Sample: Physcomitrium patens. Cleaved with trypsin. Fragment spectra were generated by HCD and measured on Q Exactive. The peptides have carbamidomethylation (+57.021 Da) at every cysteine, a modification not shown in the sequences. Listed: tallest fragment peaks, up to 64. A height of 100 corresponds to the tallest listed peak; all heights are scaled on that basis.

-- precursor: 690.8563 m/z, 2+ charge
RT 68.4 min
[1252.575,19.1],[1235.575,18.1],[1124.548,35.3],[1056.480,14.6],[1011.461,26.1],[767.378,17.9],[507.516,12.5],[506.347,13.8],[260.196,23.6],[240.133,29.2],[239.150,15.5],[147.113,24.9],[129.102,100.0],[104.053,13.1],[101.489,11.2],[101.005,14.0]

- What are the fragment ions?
  y1-H2O (129.102) | y1 (147.113) | b2-H2O (239.150) | b2-NH3 (240.133) | y2 (260.196) | y8 (1011.461) | y9 (1124.548) | y10-NH3 (1235.575)

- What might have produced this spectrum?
  * KQIEDYSQEIK, probability 99%